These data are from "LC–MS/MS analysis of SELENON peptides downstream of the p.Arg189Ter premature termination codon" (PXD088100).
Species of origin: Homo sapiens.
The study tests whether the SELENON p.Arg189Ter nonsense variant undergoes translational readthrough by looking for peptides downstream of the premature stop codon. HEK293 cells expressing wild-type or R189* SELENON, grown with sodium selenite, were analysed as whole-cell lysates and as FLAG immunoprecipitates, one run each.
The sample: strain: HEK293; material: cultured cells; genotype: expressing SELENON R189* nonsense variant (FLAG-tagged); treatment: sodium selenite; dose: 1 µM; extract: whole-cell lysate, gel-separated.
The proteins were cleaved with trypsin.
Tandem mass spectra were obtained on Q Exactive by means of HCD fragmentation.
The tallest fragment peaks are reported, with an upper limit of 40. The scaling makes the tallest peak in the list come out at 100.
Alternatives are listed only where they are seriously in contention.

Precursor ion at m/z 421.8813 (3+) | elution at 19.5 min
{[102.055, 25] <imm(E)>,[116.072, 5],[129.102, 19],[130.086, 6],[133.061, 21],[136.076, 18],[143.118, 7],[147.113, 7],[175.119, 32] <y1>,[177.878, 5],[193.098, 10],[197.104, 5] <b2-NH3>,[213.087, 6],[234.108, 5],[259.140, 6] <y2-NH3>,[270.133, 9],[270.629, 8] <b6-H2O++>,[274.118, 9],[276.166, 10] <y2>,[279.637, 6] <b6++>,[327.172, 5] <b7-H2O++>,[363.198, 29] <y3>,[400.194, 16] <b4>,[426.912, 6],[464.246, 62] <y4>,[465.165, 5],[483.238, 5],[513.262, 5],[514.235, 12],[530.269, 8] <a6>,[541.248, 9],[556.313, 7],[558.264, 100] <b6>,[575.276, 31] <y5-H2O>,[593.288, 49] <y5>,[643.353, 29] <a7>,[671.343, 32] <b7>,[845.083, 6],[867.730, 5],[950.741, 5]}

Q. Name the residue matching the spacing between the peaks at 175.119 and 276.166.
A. Between the peaks lies a gap of 101.047, matching threonine (T), for which the residue mass is 101.048.

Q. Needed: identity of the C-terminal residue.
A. Arginine [R].

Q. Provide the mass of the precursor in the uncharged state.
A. Taking the proton mass 1.00728 off the m/z and then multiplying by 3 gives 1262.622 Da.

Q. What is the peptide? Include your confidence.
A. GRADTGLETSTR
Assignment confidence: very high, 99%
Alternatives: none close